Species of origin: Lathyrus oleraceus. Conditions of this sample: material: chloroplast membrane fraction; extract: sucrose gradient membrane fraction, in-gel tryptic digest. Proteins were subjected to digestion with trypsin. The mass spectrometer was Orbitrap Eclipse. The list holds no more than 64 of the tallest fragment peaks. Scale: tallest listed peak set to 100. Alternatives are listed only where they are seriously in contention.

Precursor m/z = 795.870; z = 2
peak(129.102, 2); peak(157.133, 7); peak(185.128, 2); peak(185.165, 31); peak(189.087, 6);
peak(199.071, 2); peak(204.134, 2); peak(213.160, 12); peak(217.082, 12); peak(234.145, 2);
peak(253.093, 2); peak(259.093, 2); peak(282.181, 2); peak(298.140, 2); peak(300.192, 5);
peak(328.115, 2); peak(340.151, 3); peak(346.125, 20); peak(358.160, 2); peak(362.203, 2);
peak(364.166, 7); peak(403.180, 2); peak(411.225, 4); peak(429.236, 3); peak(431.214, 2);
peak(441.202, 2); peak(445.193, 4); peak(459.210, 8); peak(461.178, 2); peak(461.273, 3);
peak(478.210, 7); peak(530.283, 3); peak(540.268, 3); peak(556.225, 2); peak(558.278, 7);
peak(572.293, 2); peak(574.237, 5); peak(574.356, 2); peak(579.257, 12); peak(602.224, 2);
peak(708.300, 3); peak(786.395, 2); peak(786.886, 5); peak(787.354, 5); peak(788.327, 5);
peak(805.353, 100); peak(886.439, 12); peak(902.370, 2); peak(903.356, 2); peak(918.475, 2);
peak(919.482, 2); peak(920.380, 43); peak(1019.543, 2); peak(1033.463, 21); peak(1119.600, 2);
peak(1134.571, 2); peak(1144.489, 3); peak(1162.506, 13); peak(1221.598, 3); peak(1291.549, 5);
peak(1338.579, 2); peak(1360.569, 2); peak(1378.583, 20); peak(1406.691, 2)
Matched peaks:
| m/z | ion |
|---|---|
| 204.134 | y2 |
| 364.166 | y3 |
| 478.210 | y4 |
| 579.257 | y5 |
| 708.300 | y6 |
| 805.353 | y7 |
| 403.180 | y7++ |
| 920.380 | y8 |
| 1033.463 | y9 |
| 1162.506 | y10 |
| 1291.549 | y11 |
| 1378.583 | y12 |
| 213.160 | b2 |
| 300.192 | b3 |
| 429.236 | b4 |
| 558.278 | b5 |
| 786.395 | b7 |
| 129.102 | y1-H2O |
| 461.178 | y4-NH3 |
| 788.327 | y7-NH3 |
| 902.370 | y8-H2O |
| 903.356 | y8-NH3 |
| 1144.489 | y10-H2O |
| 1360.569 | y12-H2O |
| 282.181 | b3-H2O |
| 411.225 | b4-H2O |
| 540.268 | b5-H2O |
| 185.165 | a2 |
| 530.283 | a5 |
| 787.354 | precursor-NH3++ |
| 189.087 | int. SE-CO |
| 199.071 | int. SE-H2O |
| 217.082 | int. SE |
| 259.093 | int. EE |
| 328.115 | int. SEE-H2O |
| 340.151 | int. EID-H2O |
| 346.125 | int. SEE |
| 358.160 | int. EID |
| 445.193 | int. VSEE |
| 459.210 | int. SEEI |
| 602.224 | int. PETNC(+57.02) |
Possible identities: {"LVSEEIDPETNC(+57.02)GK": "99%"}
Modifications: carbamidomethylation on C12 | Chemical formula: C65H107N17O27S | Monoisotopic mass: 1589.7243 Da | Explained intensity: 85% | Backbone bonds with an ion: 11 of 13 | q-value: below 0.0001 | Source protein: Lipoxygenase (KIW84_071989, A0A9D4VJQ2) | Location: 133-146 | Taxon: Pisum sativum | Observed mass: 1589.725 Da | Residues whose order the peaks leave open: L1-V2, G13-K14